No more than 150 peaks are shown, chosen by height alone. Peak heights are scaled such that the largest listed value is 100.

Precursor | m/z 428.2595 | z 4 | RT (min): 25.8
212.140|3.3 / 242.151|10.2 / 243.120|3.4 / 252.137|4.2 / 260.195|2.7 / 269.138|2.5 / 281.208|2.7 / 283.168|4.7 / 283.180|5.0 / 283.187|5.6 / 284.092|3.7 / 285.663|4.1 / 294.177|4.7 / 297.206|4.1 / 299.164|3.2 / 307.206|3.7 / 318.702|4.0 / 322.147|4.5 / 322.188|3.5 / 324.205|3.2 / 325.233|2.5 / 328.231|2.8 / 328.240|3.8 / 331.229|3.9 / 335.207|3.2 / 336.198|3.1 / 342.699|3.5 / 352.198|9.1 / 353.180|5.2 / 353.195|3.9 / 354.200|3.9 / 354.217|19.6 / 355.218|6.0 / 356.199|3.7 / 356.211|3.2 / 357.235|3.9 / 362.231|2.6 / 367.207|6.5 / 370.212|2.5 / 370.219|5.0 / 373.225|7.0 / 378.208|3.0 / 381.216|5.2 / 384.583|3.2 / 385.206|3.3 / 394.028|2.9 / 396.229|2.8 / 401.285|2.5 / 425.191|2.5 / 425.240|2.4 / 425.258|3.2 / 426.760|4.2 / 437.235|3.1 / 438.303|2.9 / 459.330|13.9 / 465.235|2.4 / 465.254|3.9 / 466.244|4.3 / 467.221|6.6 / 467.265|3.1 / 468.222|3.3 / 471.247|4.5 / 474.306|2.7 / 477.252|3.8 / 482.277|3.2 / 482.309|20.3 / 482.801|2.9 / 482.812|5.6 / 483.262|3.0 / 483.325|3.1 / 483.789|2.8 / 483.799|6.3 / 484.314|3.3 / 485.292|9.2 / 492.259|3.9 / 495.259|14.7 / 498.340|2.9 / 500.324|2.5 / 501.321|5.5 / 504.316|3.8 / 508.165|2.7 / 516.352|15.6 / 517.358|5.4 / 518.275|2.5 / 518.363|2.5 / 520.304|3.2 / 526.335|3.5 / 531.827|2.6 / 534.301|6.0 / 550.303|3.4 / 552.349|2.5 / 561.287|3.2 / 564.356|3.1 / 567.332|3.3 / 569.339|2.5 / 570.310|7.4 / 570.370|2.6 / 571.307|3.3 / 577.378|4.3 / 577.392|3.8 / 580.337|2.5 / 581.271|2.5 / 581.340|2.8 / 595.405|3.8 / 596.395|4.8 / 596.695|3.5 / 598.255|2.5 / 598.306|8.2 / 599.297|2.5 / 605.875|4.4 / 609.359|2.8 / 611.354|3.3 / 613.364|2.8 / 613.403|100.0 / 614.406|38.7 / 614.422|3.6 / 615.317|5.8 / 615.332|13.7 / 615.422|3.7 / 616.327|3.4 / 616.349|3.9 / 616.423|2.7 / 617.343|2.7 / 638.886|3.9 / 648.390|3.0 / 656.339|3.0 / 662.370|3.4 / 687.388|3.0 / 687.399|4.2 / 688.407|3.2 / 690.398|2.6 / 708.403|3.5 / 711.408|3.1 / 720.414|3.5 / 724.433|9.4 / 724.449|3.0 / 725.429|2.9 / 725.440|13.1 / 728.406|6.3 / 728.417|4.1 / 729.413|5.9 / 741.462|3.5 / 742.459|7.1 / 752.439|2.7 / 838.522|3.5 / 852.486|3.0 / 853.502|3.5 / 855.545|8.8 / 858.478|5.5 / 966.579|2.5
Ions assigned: y2 260.20 | y3 331.23 | y4 459.33 | y5 516.35 | y6 613.40 | y6²⁺ 307.21 | y7 741.46 | y12⁴⁺ 335.21 | b3 373.23 | b5 615.33 | b6 728.42 | b8²⁺ 485.29 | b12²⁺ 690.40 | y7-NH3 724.43 | b2-NH3 243.12 | b3-NH3 356.20 | b5-NH3 598.31 | b5-H2O²⁺ 299.16 | b11-H2O²⁺ 617.34 | PGK internal 283.18 | PGKA internal 354.22 | QLQ internal 370.21 | QLQP internal 467.27 | PGKAK internal 482.31 | PGKA internal+i 355.22 | y5+i 517.36 | y5+2i 518.36 | y6+i 614.41
ID: MKLQNLQLQPGKAKL [firm, 99%]
Elemental formula: C76H136N22O20S; Monoisotopic mass: 1709.0022 Da; Precursor error: +3.9 ppm; Explained intensity: 40%; Bonds covered: 9 of 14; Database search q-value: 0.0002; Neutral mass: 1709.009 Da; Stretches of unproven order: M1-L3, Q4-N5, Q7-L8, K14-L15

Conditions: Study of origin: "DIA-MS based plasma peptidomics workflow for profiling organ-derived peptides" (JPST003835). Sample: Mus musculus. Experimental condition: material: liver; extract: endogenous peptide extract. Proteolytic digestion was not part of the sample preparation. The mass spectrometer used for acquisition was timsTOF HT.